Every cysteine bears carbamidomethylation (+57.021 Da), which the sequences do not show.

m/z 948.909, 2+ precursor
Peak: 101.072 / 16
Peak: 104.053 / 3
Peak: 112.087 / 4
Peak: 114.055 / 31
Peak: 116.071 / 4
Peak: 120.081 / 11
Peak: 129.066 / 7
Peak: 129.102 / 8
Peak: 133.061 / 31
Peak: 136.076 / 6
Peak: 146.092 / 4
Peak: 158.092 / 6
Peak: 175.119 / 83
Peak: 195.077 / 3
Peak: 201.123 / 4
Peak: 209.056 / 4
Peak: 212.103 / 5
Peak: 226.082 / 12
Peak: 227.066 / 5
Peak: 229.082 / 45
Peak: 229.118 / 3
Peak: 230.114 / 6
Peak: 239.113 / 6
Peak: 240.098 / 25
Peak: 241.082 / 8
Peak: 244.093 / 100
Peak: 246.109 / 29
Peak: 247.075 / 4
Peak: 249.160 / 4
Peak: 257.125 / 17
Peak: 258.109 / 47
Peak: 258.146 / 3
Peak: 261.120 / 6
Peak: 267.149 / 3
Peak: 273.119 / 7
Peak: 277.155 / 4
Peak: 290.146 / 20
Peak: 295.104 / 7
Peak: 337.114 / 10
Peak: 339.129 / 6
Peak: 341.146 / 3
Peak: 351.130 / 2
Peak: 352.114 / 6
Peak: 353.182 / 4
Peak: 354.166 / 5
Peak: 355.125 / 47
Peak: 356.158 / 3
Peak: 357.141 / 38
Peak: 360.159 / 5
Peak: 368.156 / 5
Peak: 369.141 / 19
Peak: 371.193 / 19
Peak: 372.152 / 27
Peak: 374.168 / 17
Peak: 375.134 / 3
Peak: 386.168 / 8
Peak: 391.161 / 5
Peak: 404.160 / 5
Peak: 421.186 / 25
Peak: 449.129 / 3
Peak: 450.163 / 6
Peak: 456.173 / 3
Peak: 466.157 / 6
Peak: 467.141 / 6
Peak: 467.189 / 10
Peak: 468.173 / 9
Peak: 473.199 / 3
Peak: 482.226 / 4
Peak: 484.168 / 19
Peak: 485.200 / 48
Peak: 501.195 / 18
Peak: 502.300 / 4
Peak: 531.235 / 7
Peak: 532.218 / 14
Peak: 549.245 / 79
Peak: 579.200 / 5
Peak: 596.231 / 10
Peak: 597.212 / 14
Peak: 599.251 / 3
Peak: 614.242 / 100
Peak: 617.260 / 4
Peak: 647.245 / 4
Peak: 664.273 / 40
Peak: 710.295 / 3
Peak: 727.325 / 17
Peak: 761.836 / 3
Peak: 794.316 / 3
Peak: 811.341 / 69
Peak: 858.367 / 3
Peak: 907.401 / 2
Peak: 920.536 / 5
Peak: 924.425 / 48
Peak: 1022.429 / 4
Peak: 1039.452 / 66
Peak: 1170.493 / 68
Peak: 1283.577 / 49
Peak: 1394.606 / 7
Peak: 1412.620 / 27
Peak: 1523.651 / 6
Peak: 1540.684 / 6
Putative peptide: [Acetyl]-ADQQELMDIFDQMDR
P(correct): 0.99
Modified residues: acetylation on the N-terminus; Chemical formula: C78H121N21O30S2; Monoisotopic mass: 1895.8030 Da; Explained intensity: 80%; Cleavages seen: 14 of 14; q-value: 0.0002; Order taken from the database: none
Peak identities: Imm-Q 101.07; Imm-M 104.05; Imm-R-NH3 112.09; b1 114.06; Imm-F 120.08; y1-NH3 158.09; y1 175.12; int(DI-CO) 201.12; b2 229.08; int(DI) 229.12; int(QE-CO) 230.11; int(QE-H2O) 240.10; int(DQ) 244.09; int(MD) 247.08; int(QQ) 257.13; int(QE) 258.11; y2-NH3 273.12; y2 290.15; b3-H2O 339.13; int(QEL-H2O) 353.18; b3 357.14; int(LMD) 360.16; int(QQE-H2O) 368.16; int(QEL) 371.19; int(DQQ) 372.15; int(DQM) 375.13; int(QQE) 386.17; int(FDQ) 391.16; y3-NH3 404.16; y3 421.19; b4-H2O 467.19; b4-NH3 468.17; b4 485.20; int(DQQE) 501.20; y4-H2O 531.24; y4-NH3 532.22; y4 549.25; b5-H2O 596.23; b5-NH3 597.21; b5 614.24; y5-NH3 647.25; y5 664.27; b6-NH3 710.30; b6 727.33; y12-H2O++ 761.84; y6-NH3 794.32; y6 811.34; b7 858.37; y7-NH3 907.40; y7 924.43; y8-NH3 1022.43; y8 1039.45; y9 1170.49; y10 1283.58; y11-H2O 1394.61; y11 1412.62; y12-NH3 1523.65; y12 1540.68

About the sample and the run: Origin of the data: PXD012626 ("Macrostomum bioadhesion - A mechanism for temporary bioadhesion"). Taxonomy: Macrostomum lignano. Conditions of this sample: strain: DV1; material: tail tissue; extract: deglycosylated. Proteins were proteolysed with trypsin. Acquisition: HCD on Q Exactive.